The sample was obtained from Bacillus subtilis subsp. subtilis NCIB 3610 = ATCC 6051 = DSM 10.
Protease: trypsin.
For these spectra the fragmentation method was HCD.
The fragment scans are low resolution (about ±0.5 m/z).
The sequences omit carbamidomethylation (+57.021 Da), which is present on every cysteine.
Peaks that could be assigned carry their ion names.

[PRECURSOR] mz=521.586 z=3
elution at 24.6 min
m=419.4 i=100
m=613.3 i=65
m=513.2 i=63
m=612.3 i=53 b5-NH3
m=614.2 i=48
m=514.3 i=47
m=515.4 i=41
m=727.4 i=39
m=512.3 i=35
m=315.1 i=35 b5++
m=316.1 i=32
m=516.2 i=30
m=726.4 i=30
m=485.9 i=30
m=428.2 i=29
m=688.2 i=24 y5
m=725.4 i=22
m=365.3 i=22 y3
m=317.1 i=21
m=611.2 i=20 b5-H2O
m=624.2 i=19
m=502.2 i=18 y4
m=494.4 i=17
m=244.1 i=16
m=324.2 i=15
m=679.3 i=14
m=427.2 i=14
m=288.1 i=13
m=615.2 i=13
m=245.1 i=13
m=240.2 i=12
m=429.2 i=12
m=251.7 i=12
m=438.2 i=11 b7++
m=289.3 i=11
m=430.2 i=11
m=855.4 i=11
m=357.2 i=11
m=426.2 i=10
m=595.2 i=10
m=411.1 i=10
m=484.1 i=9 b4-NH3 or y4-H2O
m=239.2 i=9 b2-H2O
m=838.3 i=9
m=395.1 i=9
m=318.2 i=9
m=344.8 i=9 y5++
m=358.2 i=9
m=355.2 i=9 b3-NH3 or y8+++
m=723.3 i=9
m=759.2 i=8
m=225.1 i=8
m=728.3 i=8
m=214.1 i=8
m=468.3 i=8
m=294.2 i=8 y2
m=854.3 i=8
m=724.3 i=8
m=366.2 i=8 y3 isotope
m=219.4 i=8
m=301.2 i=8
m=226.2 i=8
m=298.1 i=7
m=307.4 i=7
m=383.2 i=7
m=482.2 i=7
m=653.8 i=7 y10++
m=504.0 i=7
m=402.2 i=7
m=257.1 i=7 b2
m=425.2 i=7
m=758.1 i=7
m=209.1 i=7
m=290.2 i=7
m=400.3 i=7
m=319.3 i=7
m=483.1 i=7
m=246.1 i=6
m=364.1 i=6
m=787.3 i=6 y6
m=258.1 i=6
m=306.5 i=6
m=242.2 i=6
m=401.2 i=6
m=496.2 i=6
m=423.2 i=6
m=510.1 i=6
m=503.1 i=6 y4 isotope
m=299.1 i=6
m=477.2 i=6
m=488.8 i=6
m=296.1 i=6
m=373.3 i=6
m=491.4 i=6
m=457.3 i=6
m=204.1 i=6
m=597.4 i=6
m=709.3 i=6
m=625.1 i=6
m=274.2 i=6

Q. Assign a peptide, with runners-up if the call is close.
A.
* QKDEQFVWHAM(+15.99)K	confident, 99%

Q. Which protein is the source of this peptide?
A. Uncharacterized aminotransferase YhxA (yhxA, P33189), residues 17 to 28.

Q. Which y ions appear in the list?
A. y2, y3, y4, y5, y6 and y10.

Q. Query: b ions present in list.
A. b2, b5 and b7.

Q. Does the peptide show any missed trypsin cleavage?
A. 1 in total, after K2.